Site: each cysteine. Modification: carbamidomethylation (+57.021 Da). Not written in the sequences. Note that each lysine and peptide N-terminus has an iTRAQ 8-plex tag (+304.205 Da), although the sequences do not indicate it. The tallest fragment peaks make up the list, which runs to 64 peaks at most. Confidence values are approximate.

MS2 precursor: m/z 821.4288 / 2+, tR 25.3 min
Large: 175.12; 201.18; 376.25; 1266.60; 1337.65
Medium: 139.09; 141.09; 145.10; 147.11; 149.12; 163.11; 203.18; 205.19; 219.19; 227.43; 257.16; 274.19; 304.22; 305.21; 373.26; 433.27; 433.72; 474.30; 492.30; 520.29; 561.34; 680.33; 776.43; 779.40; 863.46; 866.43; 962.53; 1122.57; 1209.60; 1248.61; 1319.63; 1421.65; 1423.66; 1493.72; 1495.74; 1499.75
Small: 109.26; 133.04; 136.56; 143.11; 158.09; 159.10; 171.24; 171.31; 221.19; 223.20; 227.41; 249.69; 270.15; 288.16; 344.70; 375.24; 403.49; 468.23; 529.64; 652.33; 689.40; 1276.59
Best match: AGSCVSSQSTVVR [0.99]
Modifications: only the fixed ones
Mass error: -1.7 ppm
Bond coverage: 12 of 12
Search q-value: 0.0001
Observed mass: 1640.843 Da
Identified fragments: 133.04 is imm C(cam), 158.09 is y_1-NH3+, 175.12 is y_1+, 257.16 is y_2-NH3+, 270.15 is int(STV-H2O), 274.19 is y_2+, 288.16 is int(STV), 373.26 is y_3+, 376.25 is b_1+, 433.27 is b_2+, 474.30 is y_4+, 492.30 is a_3+, 520.29 is b_3+, 561.34 is y_5+, 680.33 is b_4+, 689.40 is y_6+, 776.43 is y_7+, 779.40 is b_5+, 863.46 is y_8+, 866.43 is b_6+, 962.53 is y_9+, 1122.57 is y_10+, 1209.60 is y_11+, 1248.61 is y_12-H2O+, 1266.60 is y_12+

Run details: Species: Capra hircus. Sample conditions: strain: Anhui white goat; material: ovary; itraq mix: prepubertal and pubertal ovaries. Enzyme: trypsin. The spectra were recorded on Q Exactive HF.